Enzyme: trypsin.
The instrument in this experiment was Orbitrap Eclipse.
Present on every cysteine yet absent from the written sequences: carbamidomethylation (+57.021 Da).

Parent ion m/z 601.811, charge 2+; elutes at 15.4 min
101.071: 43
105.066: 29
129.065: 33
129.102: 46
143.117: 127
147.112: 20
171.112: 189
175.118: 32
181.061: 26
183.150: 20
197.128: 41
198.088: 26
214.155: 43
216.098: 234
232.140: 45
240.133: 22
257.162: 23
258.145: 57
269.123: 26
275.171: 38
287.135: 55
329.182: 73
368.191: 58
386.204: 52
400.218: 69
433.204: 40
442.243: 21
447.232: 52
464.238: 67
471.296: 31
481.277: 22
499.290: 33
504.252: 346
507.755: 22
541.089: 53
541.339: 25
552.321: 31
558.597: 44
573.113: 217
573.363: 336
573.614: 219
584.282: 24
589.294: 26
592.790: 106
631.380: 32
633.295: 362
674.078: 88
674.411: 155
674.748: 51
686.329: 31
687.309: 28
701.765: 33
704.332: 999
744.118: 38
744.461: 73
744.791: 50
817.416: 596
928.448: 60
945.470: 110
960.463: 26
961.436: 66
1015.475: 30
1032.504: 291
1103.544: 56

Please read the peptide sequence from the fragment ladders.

A neutral mass of 1201.607 Da follows from the precursor at m/z 601.811 with charge 2+.

The y ladder begins at 19.018 (water plus a proton) and is read from the C-terminus:
y1 175.118: +156.100 = R
y2 232.140: +57.022 = G
y4 447.232: +215.092 = a gap, perhaps N + T, or Q + S
y5 504.252: +57.020 = G
y6 633.295: +129.043 = E
y7 704.332: +71.037 = A
y8 817.416: +113.084 = L/I
y9 945.470: +128.054 = Q
y10 1032.504: +87.034 = S
y11 1103.544: +71.040 = A
End of the y ladder to MH+: 99.07 = V

b-ion ladder, read starting at the N-terminus, from a single proton (1.007):
b2 171.112: +170.105 = a gap, perhaps A + V, or G + L/I
b3 258.145: +87.033 = S
b4 386.204: +128.059 = Q
b5 499.290: +113.086 = L/I

Together the steps give VASQLAEG(215.092 Da)GR, with each open stretch written as its mass. Mass does not tell L from I, so L stands for either.

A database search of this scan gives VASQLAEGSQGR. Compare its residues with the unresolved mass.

215.092 = SQ (calculated 215.091)
Whole peptide: calculated 1201.605 Da, measured 1201.607.

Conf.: 99%
Interpreted peaks: 101.071: immonium Q, 143.117: a2, 171.112: b2, 175.118: y1, 198.088: internal-SQ-H2O, 216.098: internal-SQ, 232.140: y2, 240.133: b3-H2O, 258.145: b3, 269.123: internal-ASQ-H2O, 287.135: internal-ASQ, 329.182: internal-SQL, 368.191: b4-H2O, 386.204: b4, 400.218: internal-ASQL, 447.232: y4, 464.238: y9-H2O^2, 471.296: a5, 481.277: b5-H2O, 499.290: b5, 504.252: y5, 507.755: y10-H2O^2, 633.295: y6, 687.309: y7-NH3, 704.332: y7, 817.416: y8, 928.448: y9-NH3, 945.470: y9, 1015.475: y10-NH3, 1032.504: y10, 1103.544: y11